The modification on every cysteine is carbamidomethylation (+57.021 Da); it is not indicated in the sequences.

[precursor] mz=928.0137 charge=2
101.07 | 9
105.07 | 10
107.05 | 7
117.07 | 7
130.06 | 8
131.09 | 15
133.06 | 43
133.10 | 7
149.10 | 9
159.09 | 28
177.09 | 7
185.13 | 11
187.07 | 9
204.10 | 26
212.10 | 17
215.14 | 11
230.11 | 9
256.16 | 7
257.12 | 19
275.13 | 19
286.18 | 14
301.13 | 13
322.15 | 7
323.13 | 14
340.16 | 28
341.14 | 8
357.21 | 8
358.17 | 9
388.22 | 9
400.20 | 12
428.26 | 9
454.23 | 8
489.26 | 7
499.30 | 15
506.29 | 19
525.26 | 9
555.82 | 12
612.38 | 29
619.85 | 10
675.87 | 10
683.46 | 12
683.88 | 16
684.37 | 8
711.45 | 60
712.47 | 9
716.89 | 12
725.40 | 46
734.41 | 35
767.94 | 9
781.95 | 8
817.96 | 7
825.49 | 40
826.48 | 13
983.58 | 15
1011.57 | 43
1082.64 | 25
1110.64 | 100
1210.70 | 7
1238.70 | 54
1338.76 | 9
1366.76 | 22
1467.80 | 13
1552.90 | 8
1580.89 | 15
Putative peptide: ARVTALVNWVQQTLAAN
Confidence: near certain
Other contenders: nothing close
Calculated monoisotopic mass: 1854.0112 Da | Error: +0.9 ppm | Matched intensity: 83% | Backbone bonds with an ion: 13 of 16 | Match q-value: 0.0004 | Protein: Chymotrypsinogen A (P00766) | Residues: 229-245 | Measured neutral mass: 1854.013 Da
Annotation:
imm Q: 101.07
y1: 133.06
imm W: 159.09
int(AL): 185.13
y2-NH3: 187.07
y2: 204.10
int(QT-H2O): 212.10
int(TL): 215.14
int(QT): 230.11
int(LAA): 256.16
y3-H2O: 257.12
y3: 275.13
int(TAL): 286.18
int(NW): 301.13
int(QQT-H2O): 340.16
int(TLAA): 357.21
int(QQT): 358.17
y4: 388.22
int(VNW): 400.20
b4: 428.26
y5: 489.26
b5: 499.30
b9++: 506.29
b10++: 555.82
b6: 612.38
b11++: 619.85
b12++: 683.88
b7: 711.45
b13-H2O++: 725.40
b13++: 734.41
b14-H2O++: 781.95
b15-NH3++: 817.96
b8: 825.49
a9: 983.58
b9: 1011.57
a10: 1082.64
b10: 1110.64
a11: 1210.70
b11: 1238.70
a12: 1338.76
b12: 1366.76
b13: 1467.80
a14: 1552.90
b14: 1580.89

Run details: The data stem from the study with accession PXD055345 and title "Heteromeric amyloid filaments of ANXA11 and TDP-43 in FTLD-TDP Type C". Sample: Homo sapiens. Recorded for this sample: material: prefrontal cortex, sarkosyl-insoluble filament extract; clinical group: FTLD-TDP type C; extract: sarkosyl-insoluble, chymotrypsin digest; fraction: 5. Cleaved with chymotrypsin. These are HCD spectra acquired on Q Exactive Plus.